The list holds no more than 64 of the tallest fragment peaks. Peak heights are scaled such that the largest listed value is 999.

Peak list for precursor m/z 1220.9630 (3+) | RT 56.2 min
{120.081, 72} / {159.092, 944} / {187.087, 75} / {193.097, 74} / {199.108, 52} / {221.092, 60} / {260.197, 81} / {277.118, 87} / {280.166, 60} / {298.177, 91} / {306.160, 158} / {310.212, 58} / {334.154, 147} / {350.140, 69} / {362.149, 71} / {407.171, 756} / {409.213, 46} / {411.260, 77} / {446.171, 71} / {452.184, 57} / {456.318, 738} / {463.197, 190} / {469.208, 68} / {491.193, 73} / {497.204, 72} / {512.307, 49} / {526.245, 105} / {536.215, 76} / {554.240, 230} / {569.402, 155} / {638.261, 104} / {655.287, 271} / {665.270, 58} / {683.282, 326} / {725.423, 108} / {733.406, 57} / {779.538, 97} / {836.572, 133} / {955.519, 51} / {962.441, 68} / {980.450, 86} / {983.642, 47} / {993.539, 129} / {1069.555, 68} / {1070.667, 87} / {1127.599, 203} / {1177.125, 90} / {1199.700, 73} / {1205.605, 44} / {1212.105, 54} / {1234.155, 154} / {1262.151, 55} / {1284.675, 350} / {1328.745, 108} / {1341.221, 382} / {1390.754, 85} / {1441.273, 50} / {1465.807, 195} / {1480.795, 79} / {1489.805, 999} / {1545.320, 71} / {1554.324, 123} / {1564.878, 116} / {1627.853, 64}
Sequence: GYWFEPTVLTNVTQDMTIVHEESFGPILPVLK 0.99
PTMs: none
Chemical formula: C171H258N38O49S
Monoisotopic mass: 3659.8586 Da
Backbone bonds with an ion: 21 of 31
Annotated peaks:
* 260.197 = y2 +LK
* 456.318 = y4 +PV
* 569.402 = y5 +L
* 779.538 = y7 +PI
* 1070.667 = y10 +SFG
* 1199.700 = y11 +E
* 1328.745 = y12 +E
* 1465.807 = y13 +H
* 733.406 = y13²⁺
* 1564.878 = y14 +V
* 955.519 = y17²⁺ +MTI
* 1127.599 = y20²⁺ +TQD
* 1177.125 = y21²⁺ +V
* 1234.155 = y22²⁺ +N
* 1284.675 = y23²⁺ +T
* 1341.221 = y24²⁺ +L
* 1390.754 = y25²⁺ +V
* 1441.273 = y26²⁺ +T
* 1489.805 = y27²⁺ +P
* 1554.324 = y28²⁺ +E
* 1627.853 = y29²⁺ +F
* 221.092 = b2 +GY
* 407.171 = b3 +W
* 554.240 = b4 +F
* 683.282 = b5 +E
* 980.450 = b8 +PTV
* 1480.795 = y27-H2O²⁺
* 1545.320 = y28-H2O²⁺
* 665.270 = b5-H2O
* 962.441 = b8-H2O
* 193.097 = a2
* 526.245 = a4
* 655.287 = a5
* 199.108 = int. PT
* 277.118 = int. FE
* 280.166 = int. PTV-H2O
* 298.177 = int. PTV
* 306.160 = int. WF-CO
* 310.212 = int. LPV
* 334.154 = int. WF
* 411.260 = int. PTVL
* 463.197 = int. WFE
* 512.307 = int. PTVLT
* 120.081 = F immonium
* 159.092 = W immonium

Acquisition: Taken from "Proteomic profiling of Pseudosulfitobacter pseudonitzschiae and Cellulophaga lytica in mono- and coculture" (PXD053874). The study covers Cellulophaga lytica and Pseudosulfitobacter pseudonitzschiae. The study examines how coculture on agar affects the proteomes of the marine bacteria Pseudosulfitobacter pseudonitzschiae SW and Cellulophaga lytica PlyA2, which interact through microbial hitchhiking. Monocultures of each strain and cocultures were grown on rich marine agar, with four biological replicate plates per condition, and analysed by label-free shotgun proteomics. Sample conditions: material: cells from agar colonies; medium: RMAR agar (1.2% agar). For digestion, trypsin was used. Instrument used: Orbitrap Exploris 480. Fragmentation used: HCD.